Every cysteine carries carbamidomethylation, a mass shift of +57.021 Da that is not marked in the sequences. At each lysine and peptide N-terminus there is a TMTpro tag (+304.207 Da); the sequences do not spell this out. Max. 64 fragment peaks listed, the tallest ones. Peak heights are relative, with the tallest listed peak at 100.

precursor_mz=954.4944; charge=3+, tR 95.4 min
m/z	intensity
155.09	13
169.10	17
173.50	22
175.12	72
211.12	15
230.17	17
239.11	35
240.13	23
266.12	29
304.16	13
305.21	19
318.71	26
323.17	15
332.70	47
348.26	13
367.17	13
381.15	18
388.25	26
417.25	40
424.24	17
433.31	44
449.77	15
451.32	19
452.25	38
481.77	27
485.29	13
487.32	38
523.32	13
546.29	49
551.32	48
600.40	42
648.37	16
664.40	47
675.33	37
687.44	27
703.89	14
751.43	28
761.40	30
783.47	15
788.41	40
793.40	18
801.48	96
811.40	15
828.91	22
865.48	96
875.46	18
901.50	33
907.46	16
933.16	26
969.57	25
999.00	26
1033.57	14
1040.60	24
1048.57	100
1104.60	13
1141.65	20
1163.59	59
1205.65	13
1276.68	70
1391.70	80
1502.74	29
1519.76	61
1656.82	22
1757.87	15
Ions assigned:
175.12	y(1)
304.16	y(2)
417.25	y(3)
546.29	y(4)
675.33	y(5)
788.41	y(6)
901.50	y(7)
1048.57	y(8)
1163.59	y(9)
1276.68	y(10)
1391.70	y(11)
1519.76	y(12)
1656.82	y(13)
828.91	y(13)^2
1757.87	y(14)
999.00	y(17)^2
452.25	b(1)
551.32	b(2)
664.40	b(3)
751.43	b(4)
865.48	b(5)
1033.57	b(7)
1104.60	b(8)
1205.65	b(9)
793.40	b(12)^2
907.46	b(14)^2
1502.74	y(12)-17
487.32	b(2)-64
600.40	b(3)-64
687.44	b(4)-64
801.48	b(5)-64
969.57	b(7)-64
1040.60	b(8)-64
1141.65	b(9)-64
523.32	a(2)
933.16	precursor-64^3
169.10	int PA
211.12	int TH-28
239.11	int TH
240.13	int PAA
266.12	int HQ
367.17	int THQ
381.15	int HQD
305.21	whole tag
First choice: M[+15.9949]VISNPAATHQDIDFLIEEIER
Confidence: confident, 99%
PTMs: oxidation on M1
Calculated mass: 2860.4601 Da
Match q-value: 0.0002
Source protein: Glutamate decarboxylase 2 (Gad2, Q05683)
Location: 559-580
Protein's organism: Rattus norvegicus
Observed mass: 2860.461 Da

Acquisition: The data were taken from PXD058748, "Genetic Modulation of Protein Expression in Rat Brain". Sample origin: Rattus norvegicus. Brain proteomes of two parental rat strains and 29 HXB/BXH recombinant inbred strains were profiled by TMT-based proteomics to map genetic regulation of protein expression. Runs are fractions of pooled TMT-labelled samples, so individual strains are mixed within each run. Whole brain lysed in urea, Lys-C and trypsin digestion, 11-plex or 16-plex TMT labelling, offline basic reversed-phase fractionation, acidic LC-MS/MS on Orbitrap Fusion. Cleaved with trypsin. Instrument used: Orbitrap Fusion. Fragmentation used: HCD.